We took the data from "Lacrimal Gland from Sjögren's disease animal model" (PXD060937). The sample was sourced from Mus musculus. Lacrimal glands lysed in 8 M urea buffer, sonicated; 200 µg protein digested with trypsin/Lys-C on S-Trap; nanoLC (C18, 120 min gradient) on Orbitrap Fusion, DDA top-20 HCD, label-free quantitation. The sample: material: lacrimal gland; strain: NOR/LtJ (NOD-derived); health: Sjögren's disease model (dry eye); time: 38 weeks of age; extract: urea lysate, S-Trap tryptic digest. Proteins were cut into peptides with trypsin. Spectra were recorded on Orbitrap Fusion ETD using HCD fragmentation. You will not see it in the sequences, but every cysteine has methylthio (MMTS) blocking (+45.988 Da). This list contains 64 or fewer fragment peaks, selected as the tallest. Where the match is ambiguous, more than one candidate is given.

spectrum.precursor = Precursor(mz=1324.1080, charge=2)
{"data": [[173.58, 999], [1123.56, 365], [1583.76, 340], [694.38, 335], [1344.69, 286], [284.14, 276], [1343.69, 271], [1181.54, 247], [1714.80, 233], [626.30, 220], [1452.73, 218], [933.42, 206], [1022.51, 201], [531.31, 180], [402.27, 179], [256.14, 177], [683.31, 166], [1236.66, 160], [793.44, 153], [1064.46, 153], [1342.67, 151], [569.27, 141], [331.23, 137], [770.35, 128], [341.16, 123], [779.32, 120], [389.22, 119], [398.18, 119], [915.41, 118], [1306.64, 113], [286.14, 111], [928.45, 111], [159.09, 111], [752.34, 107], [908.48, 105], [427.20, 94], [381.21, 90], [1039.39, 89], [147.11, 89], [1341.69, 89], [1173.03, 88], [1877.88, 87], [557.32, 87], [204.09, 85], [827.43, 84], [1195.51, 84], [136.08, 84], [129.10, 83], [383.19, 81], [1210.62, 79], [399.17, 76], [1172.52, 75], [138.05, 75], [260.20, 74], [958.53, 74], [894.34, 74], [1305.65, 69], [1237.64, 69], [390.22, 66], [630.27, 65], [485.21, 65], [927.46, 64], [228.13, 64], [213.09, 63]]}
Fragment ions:
* 147.11 = y1
* 260.20 = y2
* 331.23 = y3
* 402.27 = y4
* 531.31 = y5
* 694.38 = y6
* 793.44 = y7
* 908.48 = y8
* 1022.51 = y9
* 1123.56 = y10
* 1236.66 = y11
* 1452.73 = y13
* 1583.76 = y14
* 1714.80 = y15
* 1877.88 = y16
* 1181.54 = y21^2
* 286.14 = b3
* 383.19 = b4
* 569.27 = b5
* 626.30 = b6
* 683.31 = b7
* 770.35 = b8
* 933.42 = b9
* 1064.46 = b10
* 1195.51 = b11
* 129.10 = y1-H2O
* 1305.65 = y12-H2O
* 1306.64 = y12-NH3
* 1172.52 = y21-H2O^2
* 1173.03 = y21-NH3^2
* 752.34 = b8-H2O
* 915.41 = b9-H2O
* 213.09 = int. DP
* 256.14 = int. PW-CO
* 284.14 = int. PW
* 341.16 = int. PWG
* 398.18 = int. PWGG
* 399.17 = int. DPW
* 485.21 = int. PWGGS
* 136.08 = imm. Y
* 159.09 = imm. W
Candidate sequences:
  VADPWGGSYMMESLTNDVYEAALK | near certain, 99%
Chemical formula: C117H175N27O39S2
Precursor mass error: +1.2 ppm
Explained intensity: 65%
Source protein: Methylmalonyl-CoA mutase, mitochondrial (Mmut, P16332)
Position in protein: 419-442
Order taken from the database: V1-D3, E12-S13